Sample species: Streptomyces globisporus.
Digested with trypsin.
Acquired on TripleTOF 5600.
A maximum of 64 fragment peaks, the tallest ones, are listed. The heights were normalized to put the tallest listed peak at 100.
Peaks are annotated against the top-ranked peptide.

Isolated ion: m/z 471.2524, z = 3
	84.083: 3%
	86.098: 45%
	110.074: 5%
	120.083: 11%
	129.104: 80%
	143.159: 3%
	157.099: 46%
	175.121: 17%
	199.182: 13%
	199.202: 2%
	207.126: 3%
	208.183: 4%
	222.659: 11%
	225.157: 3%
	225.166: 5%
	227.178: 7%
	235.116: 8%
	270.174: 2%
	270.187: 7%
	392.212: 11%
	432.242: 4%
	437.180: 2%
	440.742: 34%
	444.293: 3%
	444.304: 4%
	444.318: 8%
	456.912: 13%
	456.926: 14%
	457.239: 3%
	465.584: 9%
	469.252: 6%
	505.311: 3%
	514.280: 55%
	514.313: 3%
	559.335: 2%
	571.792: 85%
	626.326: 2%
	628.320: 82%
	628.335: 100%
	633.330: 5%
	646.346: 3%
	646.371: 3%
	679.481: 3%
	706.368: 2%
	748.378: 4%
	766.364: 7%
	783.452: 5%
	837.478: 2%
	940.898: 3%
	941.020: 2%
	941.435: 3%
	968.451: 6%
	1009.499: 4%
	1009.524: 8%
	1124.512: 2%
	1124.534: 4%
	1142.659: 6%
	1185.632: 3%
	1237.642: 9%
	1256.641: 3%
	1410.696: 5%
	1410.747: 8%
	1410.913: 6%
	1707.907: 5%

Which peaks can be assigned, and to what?
175.121 -> y1, 444.304 -> y3, 222.659 -> y3++, 559.335 -> y4, 646.371 -> y5, 392.212 -> y6++, 440.742 -> y7++, 514.280 -> y8++, 571.792 -> y9++, 628.335 -> y10++, 157.099 -> b1, 270.187 -> b2, 968.451 -> b8, 1237.642 -> b10, 1009.524 -> y8-H2O, 748.378 -> b6-H2O, 129.104 -> a1, 465.584 -> precursor-NH3+++, 437.180 -> int. PHSD, 706.368 -> int. PHSDLR, 86.098 -> immonium L/I, 110.074 -> immonium H, 120.083 -> immonium F

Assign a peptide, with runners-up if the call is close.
{"[Carbamyl]-ILDFPHSDLRR": "probable, 85%"}

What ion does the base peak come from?
m/z 628.335, ion y10++, the last 10 residues (LDFPHSDLRR), charge 2+.

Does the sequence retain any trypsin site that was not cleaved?
Missed cleavage count: 1; located after R10.

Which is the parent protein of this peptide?
NAD-dependent glyceraldehyde-3-phosphate dehydrogenase (EC) (SGL43_04840, A0ABN8VAE4), residues 188 to 198; the same sequence is also encoded elsewhere (other genes: 1).

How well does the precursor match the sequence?
The calculated m/z equals 471.2529; accordingly, the error equals -1.0 ppm.